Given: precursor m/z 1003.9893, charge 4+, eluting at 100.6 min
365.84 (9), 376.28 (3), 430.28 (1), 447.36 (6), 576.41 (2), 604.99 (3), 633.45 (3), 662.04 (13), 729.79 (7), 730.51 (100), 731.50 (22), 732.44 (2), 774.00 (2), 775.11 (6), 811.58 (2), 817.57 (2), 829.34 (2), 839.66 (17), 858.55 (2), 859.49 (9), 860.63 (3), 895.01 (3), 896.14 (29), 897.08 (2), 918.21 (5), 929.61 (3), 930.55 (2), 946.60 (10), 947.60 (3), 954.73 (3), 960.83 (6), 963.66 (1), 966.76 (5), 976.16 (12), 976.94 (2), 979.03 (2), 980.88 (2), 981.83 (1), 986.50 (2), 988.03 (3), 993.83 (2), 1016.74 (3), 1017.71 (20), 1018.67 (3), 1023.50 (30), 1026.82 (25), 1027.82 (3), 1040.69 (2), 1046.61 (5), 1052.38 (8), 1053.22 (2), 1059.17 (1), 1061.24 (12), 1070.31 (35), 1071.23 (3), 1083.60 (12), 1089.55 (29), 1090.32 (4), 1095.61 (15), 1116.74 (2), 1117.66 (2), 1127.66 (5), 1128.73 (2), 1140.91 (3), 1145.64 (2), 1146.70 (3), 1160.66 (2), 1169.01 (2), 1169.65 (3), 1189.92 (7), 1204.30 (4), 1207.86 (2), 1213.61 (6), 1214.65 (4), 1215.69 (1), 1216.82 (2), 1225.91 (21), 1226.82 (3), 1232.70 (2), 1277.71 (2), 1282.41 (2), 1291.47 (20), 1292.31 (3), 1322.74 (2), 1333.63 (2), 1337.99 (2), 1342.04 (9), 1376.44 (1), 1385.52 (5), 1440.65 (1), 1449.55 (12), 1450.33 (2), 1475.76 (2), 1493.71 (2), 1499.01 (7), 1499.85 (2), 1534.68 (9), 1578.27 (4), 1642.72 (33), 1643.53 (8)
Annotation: 365.84 (y5++) | 376.28 (y1) | 447.36 (y2) | 576.41 (y3) | 604.99 (b8++) | 633.45 (y4) | 662.04 (b9++) | 730.51 (y5) | 731.50 (y5 isotope) | 775.11 (b11++) | 811.58 (b5-H2O) | 839.66 (b12++) | 859.49 (y6) | 860.63 (y6 isotope) | 896.14 (b13++) | 946.60 (y7) | 947.60 (y7 isotope) | 976.16 (b14++) | 1017.71 (y8) | 1018.67 (y8 isotope) | 1026.82 (b15++) | 1061.24 (b16-H2O++) | 1070.31 (b16++) | 1116.74 (y9) | 1225.91 (b19++) | 1291.47 (b20++) | 1342.04 (b21++) | 1449.55 (b23++) | 1499.01 (b24++) | 1534.68 (b25++) | 1642.72 (b27++)
Top hit: [TMT6plex]-ENENIHNQNPEELC[Carbamidomethyl]TSPTLMTSQVASEPGEAK[TMT6plex], 0.99
Formula: C161[13C]8H272N44[15N]2O62S2; Monoisotopic mass: 4011.9196 Da; Intensity explained: 63%; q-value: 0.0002; Source protein: Bridging integrator 2 (BIN2, Q9UBW5); Taxon: Homo sapiens; Measured neutral mass: 4011.928 Da

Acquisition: Taxonomy: Homo sapiens. The sample: run type: fraction series; strain: Jurkat; material: cells; health: T-cell acute lymphoblastic leukemia cell line; time: 4 hours; tmt channels: vehicle (DMSO) x3, ALV1 1 µM, ALV2 1 µM; fraction: 18. Digestion was done with trypsin. Instrument: Orbitrap Fusion Lumos, CID. Low-resolution MS/MS; allow 0.5 m/z on fragment masses.